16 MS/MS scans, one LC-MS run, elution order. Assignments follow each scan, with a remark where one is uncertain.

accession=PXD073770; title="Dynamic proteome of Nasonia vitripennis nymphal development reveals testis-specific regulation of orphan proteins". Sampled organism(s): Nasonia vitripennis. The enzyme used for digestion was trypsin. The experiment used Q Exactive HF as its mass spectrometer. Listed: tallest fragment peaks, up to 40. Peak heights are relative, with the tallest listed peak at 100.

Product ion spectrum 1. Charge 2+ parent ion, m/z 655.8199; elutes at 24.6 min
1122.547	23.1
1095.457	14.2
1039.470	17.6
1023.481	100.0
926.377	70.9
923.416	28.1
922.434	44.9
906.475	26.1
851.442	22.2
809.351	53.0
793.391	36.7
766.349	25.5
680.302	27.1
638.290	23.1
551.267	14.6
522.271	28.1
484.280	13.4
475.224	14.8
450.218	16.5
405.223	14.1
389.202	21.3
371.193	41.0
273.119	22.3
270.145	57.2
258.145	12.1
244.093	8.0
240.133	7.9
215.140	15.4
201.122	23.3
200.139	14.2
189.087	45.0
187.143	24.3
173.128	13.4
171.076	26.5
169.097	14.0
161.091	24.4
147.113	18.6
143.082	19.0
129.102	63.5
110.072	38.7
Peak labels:
  450.218 y4
  551.267 y5
  680.302 y6
  809.351 y7
  922.434 y8
  1023.481 y9
  1122.547 y10
  189.087 b2
  389.202 b4
  171.076 b2-H2O
  270.145 b3-H2O
  371.193 b4-H2O
  484.280 b5-H2O
  161.091 a2
  173.128 int(TV-CO)
  187.143 int(TI-CO)
  201.122 int(TV)
  215.140 int(TI)
  240.133 int(EK-H2O)
  258.145 int(EK)
Candidates:
1. STVTIEETSEKS - very strong
Calculated monoisotopic mass: 1309.6249 Da | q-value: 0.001 | Cleavage: one end was not made by the enzyme

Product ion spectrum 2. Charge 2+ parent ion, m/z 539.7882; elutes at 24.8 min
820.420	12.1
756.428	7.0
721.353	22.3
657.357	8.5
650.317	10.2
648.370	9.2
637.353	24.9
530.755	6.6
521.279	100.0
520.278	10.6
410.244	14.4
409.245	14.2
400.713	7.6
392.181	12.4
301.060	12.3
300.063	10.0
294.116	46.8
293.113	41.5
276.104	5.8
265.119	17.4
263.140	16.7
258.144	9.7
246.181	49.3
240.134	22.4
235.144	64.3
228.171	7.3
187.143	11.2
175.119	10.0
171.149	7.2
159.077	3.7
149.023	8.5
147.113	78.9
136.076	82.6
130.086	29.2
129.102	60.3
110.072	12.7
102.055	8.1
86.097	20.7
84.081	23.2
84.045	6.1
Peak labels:
  147.113 y1
  650.317 y6
  721.353 y7
  820.420 y8
  159.077 b2
  258.144 b3
  129.102 y1-H2O
  130.086 y1-NH3
  657.357 y7-CH4SO
  756.428 y8-CH4SO
  240.134 b3-H2O
  410.244 b5-H2O
  84.045 E-H2O immonium
  84.081 K-NH3 immonium
  102.055 E immonium
Candidates:
1. GTVVAVM[Oxidation]AEGK as its M+1 isotope - very strong
Calculated monoisotopic mass: 1076.5536 Da | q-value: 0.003

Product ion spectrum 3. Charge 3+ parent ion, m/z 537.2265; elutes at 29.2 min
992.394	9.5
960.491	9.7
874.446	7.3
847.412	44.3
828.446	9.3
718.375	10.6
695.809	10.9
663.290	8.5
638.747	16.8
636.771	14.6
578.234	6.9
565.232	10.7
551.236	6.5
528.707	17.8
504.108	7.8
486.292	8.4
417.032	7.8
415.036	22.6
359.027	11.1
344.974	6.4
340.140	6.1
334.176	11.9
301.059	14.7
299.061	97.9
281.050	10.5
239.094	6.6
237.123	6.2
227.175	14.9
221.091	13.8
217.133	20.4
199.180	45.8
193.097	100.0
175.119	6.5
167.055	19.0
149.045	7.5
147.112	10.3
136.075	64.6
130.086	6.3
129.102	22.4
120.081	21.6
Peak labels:
  237.123 y2
  334.176 y3
  221.091 b2
  578.234 b5
  992.394 b9
  565.232 b10²⁺
  638.747 b11²⁺
  193.097 a2
  120.081 F immonium
  136.075 Y immonium
Candidates:
1. GYGYHGYGHHM[Oxidation]PFA - moderate

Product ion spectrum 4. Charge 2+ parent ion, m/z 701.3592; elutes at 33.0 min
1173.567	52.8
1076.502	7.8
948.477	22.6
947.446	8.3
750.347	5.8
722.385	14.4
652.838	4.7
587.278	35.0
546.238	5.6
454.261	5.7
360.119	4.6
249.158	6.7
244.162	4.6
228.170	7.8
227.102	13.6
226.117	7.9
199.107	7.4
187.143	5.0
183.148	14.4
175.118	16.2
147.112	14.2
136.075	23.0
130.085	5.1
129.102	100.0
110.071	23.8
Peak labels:
  147.112 y1
  947.446 y9
  1076.502 y10
  1173.567 y11
  587.278 y11²⁺
  228.170 b2
  454.261 b4
  129.102 y1-H2O
  130.085 y1-NH3
Candidates:
1. KVPEGNSAWLGDK as its M+1 isotope - moderate

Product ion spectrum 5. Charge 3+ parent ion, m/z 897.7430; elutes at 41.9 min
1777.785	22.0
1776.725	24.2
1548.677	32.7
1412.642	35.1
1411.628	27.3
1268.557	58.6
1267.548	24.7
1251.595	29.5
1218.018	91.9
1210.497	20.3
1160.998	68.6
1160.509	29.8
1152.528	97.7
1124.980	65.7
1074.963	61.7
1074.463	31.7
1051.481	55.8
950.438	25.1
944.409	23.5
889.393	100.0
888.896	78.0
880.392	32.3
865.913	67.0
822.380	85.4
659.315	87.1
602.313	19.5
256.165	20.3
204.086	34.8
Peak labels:
  659.315 y6
  822.380 y7
  950.438 y8
  1051.481 y9
  1152.528 y10
  1251.595 y11
  1411.628 y12
  1548.677 y13
  888.896 y15²⁺
  1074.463 y18²⁺
  1124.980 y19²⁺
  1160.509 y20²⁺
  1218.018 y21²⁺
  1267.548 y22²⁺
  256.165 b3
  880.392 y15-NH3²⁺
  944.409 y16-NH3²⁺
  889.393 y15²⁺ M+1
  1074.963 y18²⁺ M+1
  1412.642 y12 M+1
Candidates:
1. GVVDATNEQPMHC[Carbamidomethyl]VTTQYGQNGQR as its M+1 isotope - very strong
Calculated monoisotopic mass: 2689.1973 Da | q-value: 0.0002

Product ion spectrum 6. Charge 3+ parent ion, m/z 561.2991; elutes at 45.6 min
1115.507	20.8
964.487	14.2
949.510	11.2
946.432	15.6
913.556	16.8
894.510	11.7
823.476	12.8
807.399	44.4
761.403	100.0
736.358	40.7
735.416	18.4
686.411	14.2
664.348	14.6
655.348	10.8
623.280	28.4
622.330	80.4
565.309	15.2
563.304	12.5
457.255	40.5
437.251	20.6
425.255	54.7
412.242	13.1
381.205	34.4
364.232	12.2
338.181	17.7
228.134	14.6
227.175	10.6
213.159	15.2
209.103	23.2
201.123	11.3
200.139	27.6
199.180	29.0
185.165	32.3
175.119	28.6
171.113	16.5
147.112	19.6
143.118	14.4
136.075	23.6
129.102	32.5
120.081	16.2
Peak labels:
  147.112 y1
  563.304 y5
  664.348 y6
  761.403 y7
  381.205 y7²⁺
  623.280 b5
  736.358 b6
  807.399 b7
  129.102 y1-H2O
Candidates:
1. IHEENIAIPTSSIEK as its M+1 isotope - very strong
Calculated monoisotopic mass: 1679.8730 Da | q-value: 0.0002

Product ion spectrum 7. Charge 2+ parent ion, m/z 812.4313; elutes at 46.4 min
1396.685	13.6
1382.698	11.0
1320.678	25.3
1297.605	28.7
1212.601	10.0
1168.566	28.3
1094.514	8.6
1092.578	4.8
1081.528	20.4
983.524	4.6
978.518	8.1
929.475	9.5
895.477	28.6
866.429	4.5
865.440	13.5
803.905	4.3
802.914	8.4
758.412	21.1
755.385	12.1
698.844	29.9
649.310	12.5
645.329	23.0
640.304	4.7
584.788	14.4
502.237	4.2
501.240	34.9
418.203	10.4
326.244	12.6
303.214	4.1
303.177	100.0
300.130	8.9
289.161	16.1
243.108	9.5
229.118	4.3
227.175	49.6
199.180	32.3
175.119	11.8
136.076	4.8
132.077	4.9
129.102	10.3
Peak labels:
  175.119 y1
  303.177 y2
  418.203 y3
  645.329 y5
  758.412 y6
  895.477 y7
  1081.528 y9
  1168.566 y10
  584.788 y10²⁺
  1297.605 y11
  649.310 y11²⁺
  1396.685 y12
  698.844 y12²⁺
  755.385 y13²⁺
  227.175 b2
  326.244 b3
  865.440 b8
  978.518 b9
  1092.578 b10
  1320.678 b12
  640.304 y11-H2O²⁺
  199.180 a2
  802.914 p-H2O²⁺
  229.118 int(VE)
Candidates:
1. LLVESGEHLNIDQR as its M+1 isotope - very strong
Calculated monoisotopic mass: 1621.8424 Da | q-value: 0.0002

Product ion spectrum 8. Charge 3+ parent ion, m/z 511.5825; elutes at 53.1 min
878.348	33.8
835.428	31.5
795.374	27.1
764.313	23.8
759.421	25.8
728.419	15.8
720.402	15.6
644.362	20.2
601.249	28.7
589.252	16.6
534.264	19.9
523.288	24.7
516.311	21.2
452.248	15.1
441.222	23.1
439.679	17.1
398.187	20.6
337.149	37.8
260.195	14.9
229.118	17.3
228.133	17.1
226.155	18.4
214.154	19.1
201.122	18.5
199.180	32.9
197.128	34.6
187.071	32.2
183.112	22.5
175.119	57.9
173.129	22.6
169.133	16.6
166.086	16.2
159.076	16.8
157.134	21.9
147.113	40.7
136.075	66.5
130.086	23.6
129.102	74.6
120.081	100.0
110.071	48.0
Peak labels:
  175.119 y1
  441.222 y3
  601.249 y4
  764.313 y5
  878.348 y6
  439.679 y6²⁺
  589.252 y9²⁺
  452.248 b4-H2O
  523.288 b5-H2O
  214.154 a2
  110.071 H immonium
  136.075 Y immonium
Candidates:
1. QLLDALNYC[Carbamidomethyl]HER as its M+1 isotope - very strong
Calculated monoisotopic mass: 1530.7249 Da | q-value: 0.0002

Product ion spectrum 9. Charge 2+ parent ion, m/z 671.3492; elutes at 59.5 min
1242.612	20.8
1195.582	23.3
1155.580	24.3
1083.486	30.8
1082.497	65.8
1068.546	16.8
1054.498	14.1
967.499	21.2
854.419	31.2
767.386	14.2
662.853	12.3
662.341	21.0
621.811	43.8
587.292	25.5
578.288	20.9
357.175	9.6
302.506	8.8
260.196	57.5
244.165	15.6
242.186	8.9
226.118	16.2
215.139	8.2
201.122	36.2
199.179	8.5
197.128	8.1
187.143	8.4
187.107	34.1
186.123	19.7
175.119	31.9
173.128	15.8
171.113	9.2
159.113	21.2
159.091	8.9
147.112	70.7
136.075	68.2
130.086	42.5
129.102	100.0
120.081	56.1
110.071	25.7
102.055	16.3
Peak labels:
  147.112 y1
  260.196 y2
  767.386 y7
  854.419 y8
  967.499 y9
  1068.546 y10
  1155.580 y11
  578.288 y11²⁺
  1242.612 y12
  621.811 y12²⁺
  187.107 b2
  1082.497 b11
  1195.582 b12
  129.102 y1-H2O
  130.086 y1-NH3
  242.186 y2-H2O
  357.175 b4-H2O
  159.113 a2
  1054.498 a11
  662.341 p-H2O²⁺
  171.113 int(GL)
  173.128 int(LS-CO)
  187.143 int(TL-CO)
  197.128 int(TL-H2O)
  201.122 int(LS)
  215.139 int(TL)
  102.055 E immonium
Candidates:
1. VSSTLSGLEGELK + a sodium ion in place of a proton (+21.982 Da) (site open) - strong

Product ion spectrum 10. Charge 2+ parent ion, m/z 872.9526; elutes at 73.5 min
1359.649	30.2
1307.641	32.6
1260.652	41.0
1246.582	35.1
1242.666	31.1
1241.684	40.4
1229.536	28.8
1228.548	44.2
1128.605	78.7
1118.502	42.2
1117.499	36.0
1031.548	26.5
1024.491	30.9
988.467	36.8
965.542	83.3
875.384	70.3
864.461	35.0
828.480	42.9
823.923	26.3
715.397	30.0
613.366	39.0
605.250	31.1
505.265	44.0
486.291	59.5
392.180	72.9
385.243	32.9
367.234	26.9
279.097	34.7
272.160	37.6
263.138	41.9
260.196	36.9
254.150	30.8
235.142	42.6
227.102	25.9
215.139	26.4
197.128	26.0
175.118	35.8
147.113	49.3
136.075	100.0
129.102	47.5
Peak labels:
  147.113 y1
  605.250 y6
  875.384 y9
  988.467 y10
  1117.499 y11
  272.160 b3
  385.243 b4
  129.102 y1-H2O
  1228.548 y12-NH3
  254.150 b3-H2O
  367.234 b4-H2O
  1118.502 y11 M+1
Candidates:
1. LGTLLQEIGNVNDDGGK as its M+2 isotope - strong
Calculated monoisotopic mass: 1741.8846 Da | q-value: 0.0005

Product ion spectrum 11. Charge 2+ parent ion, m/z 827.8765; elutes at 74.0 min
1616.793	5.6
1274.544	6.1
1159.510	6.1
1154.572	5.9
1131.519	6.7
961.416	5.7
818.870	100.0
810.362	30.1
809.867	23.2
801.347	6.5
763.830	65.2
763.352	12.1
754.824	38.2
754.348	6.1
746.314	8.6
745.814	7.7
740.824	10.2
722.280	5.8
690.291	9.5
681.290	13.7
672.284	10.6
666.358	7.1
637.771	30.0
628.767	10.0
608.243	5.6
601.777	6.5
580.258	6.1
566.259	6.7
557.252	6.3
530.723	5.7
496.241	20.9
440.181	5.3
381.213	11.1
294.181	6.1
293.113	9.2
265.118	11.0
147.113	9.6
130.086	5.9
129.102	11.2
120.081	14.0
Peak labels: -
Candidates: no confident match

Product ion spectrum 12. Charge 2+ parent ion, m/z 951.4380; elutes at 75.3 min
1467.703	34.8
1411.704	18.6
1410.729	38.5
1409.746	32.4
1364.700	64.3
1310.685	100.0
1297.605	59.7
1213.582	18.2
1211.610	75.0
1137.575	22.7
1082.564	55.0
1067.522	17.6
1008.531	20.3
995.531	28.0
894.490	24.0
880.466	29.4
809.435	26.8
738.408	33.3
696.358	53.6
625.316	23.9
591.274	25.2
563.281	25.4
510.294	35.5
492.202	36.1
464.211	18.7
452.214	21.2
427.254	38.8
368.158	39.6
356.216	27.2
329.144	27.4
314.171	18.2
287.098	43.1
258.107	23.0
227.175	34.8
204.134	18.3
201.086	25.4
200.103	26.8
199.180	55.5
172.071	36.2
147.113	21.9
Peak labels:
  147.113 y1
  510.294 y4
  625.316 y5
  696.358 y6
  809.435 y7
  880.466 y8
  1008.531 y9
  1137.575 y10
  1297.605 y11
  1467.703 y13
  172.071 b2
  287.098 b3
  329.144 int(EQA)
Candidates:
1. NGDFGLC[Carbamidomethyl]EQAIADYTVK as its M+1 isotope - very strong
Calculated monoisotopic mass: 1899.8673 Da | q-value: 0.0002

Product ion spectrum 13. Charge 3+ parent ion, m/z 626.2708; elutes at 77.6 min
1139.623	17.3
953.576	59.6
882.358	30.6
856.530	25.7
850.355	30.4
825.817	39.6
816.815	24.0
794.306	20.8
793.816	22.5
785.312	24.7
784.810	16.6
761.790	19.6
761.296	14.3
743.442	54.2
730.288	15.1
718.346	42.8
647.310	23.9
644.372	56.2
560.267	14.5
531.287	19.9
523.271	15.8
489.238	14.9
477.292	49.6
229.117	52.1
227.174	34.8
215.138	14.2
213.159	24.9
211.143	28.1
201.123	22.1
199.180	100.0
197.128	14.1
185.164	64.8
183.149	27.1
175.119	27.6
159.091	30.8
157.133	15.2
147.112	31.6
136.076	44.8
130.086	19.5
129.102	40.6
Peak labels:
  147.112 y1
  761.296 y13²⁺
  825.817 y14²⁺
  882.358 y15²⁺
  227.174 b2
  129.102 y1-H2O
  130.086 y1-NH3
  793.816 y14-CH4SO²⁺
  816.815 y14-H2O²⁺
  850.355 y15-CH4SO²⁺
  199.180 a2
  136.076 Y immonium
Candidates:
1. ILEAIDSGYFYDTM[Oxidation]GK, carrying a calcium ion in place of two protons (+37.947 Da) at an undetermined site - weak

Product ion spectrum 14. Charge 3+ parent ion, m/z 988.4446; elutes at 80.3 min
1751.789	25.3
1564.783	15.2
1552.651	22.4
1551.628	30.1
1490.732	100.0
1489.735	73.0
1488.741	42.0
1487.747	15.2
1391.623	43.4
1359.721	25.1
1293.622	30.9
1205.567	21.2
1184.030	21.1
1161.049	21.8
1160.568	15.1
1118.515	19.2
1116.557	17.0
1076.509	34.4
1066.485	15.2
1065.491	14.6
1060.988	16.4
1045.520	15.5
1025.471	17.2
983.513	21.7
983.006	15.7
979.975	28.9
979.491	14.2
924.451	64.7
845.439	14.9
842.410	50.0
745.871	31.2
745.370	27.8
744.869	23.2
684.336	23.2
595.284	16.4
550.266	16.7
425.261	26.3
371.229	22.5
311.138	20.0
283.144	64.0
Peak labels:
  425.261 y3
  684.336 y6
  842.410 y8
  1076.509 y10
  1205.567 y11
  1391.623 y13
  1551.628 y14
  1751.789 y16
  1025.471 y19²⁺
  1060.988 y20²⁺
  1118.515 y21²⁺
  1184.030 y22²⁺
  311.138 b2
  595.284 b5
  283.144 a2
Candidates:
1. YFGNLMDAGQLSLC[Carbamidomethyl]GEESFGTGSDHIR as its M+2 isotope - very strong
Calculated monoisotopic mass: 2960.3069 Da | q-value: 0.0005

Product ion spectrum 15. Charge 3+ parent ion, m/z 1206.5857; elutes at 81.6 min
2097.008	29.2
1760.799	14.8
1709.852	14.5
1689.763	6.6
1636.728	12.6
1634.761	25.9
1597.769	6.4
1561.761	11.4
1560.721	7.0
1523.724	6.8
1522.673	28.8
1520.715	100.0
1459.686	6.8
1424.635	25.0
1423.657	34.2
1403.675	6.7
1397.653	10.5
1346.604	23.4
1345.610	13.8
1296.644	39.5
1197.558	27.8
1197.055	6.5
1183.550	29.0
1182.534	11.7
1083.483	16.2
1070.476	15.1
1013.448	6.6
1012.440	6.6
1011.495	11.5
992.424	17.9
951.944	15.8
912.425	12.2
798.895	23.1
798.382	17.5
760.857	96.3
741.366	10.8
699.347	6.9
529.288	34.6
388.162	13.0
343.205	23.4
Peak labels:
  343.205 y3
  529.288 y4
  741.366 y6
  798.382 y7
  912.425 y8
  1011.495 y9
  1197.558 y11
  1423.657 y13
  1520.715 y14
  760.857 y14²⁺
  1634.761 y15
  1070.476 b11
  1183.550 b12
  1296.644 b13
  699.347 b14²⁺
  798.895 b16²⁺
  1709.852 b17
  2097.008 b20
  388.162 int(C[Carbamidomethyl]LN)
Candidates:
1. GVGLSTHSDSELITQALC[Carbamidomethyl]LNPPEGEVNGPDWPAR as its M+1 isotope - strong
Calculated monoisotopic mass: 3615.7264 Da | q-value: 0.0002

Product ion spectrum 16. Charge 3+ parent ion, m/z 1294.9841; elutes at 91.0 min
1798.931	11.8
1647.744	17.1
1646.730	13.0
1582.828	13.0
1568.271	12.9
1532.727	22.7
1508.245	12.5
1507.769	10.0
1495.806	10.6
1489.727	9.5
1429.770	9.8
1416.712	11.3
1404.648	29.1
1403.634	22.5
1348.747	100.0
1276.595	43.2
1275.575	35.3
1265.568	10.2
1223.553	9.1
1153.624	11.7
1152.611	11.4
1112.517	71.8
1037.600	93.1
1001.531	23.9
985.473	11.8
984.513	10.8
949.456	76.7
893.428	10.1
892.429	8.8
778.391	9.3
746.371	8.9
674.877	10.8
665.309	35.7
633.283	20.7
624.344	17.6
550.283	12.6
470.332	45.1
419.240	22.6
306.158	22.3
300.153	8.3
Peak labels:
  470.332 y4
  1037.600 y9
  1152.611 y10
  1348.747 y12
  674.877 y12²⁺
  1495.806 y13
  1582.828 y14
  1798.931 y16
  1532.727 y27²⁺
  1568.271 y28²⁺
  300.153 b3
  633.283 b6
  746.371 b7
  1153.624 y10 M+1
Candidates:
1. IADGFELAAQC[Carbamidomethyl]AIDHLN[Deamidated]EISESFPVDPNNLEPLIK as its M+2 isotope - weak
2. IADGFELAAQC[Carbamidomethyl]AIDHLNEISESFPVDPNNLEPLIK as its M+3 isotope - very weak
3. IADGFELAAQ[Deamidated]C[Carbamidomethyl]AIDHLNEISESFPVDPNNLEPLIK as its M+2 isotope - very weak
The extra dalton could be deamidation or an isotope peak.